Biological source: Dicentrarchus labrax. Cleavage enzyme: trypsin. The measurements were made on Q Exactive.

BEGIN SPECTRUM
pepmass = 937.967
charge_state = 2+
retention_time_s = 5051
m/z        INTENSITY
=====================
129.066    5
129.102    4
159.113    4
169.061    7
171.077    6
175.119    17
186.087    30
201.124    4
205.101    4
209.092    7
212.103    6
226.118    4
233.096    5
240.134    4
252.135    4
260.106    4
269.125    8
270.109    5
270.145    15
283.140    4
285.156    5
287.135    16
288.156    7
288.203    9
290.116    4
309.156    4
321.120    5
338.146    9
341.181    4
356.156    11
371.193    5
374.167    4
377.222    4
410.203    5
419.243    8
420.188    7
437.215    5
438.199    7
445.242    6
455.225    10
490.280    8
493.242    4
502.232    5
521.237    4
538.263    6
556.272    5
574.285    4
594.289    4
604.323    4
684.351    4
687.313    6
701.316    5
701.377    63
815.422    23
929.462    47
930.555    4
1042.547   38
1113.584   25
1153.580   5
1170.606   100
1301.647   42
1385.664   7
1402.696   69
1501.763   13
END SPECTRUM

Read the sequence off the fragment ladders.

The 2+ precursor at m/z 937.967 corresponds to a neutral mass of 1873.919 Da.

y series, C-terminal residue first, counted from water plus a proton (19.018):
y1 175.119: +156.101 = R
y2 288.203: +113.084 = L/I
y3 419.243: +131.040 = M
y4 490.280: +71.037 = A
y5 604.323: +114.043 = N
y6 701.377: +97.054 = P
y7 815.422: +114.045 = N
y8 929.462: +114.040 = N
y9 1042.547: +113.085 = L/I
y10 1113.584: +71.037 = A
y11 1170.606: +57.022 = G
y12 1301.647: +131.041 = M
y13 1402.696: +101.049 = T
y14 1501.763: +99.067 = V
Going from the last y ion to the whole peptide (MH+): 373.16 = a stretch that the mass alone does not identify

b ladder, read from the N-terminal end, beginning with a proton (1.007):
b2 186.087: +185.080 = a gap that could be A + N, or G + Q
b3 287.135: +101.048 = T
b4 374.167: +87.032 = S
b6 574.285: +200.118 = a gap that could be L/I + S, or T + V

Together the steps give {185.080}TSVTMGALNNPNAMLR, with each open stretch written as its mass. Mass does not tell L from I, so L stands for either.

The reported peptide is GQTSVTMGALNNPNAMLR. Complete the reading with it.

The gap of 185.080 is GQ, calculated 185.080.
Total: 1873.914 Da calculated, 1873.919 Da from the precursor.

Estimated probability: 0.99
Peak assignments: 1170.606 y11 | 1402.696 y13 | 701.377 y6 | 929.462 y8 | 1301.647 y12 | 1042.547 y9 | 186.087 b2 | 1113.584 y10 | 815.422 y7 | 175.119 y1 | 287.135 b3 | 270.145 int(TSV-18) | 1501.763 y14 | 356.156 b4-18 | 455.225 b5-18 | 288.203 y2 | 269.125 b3-18 | 419.243 y3 | 490.280 y4 | 288.156 int(TSV) | 169.061 b2-17 | 212.103 int(NP) | 687.313 b7-18 | 1153.580 y11-17 | 556.272 b6-18 | 270.109 b3-17 | 233.096 int(TM) | 129.066 int(GA) | 684.351 y6-17 | 205.101 int(TM-28) | 283.140 int(PNA) | 574.285 b6 | 604.323 y5 | 201.124 int(VT) | 260.106 int(MGA) | 374.167 b4 | 290.116 int(TMG)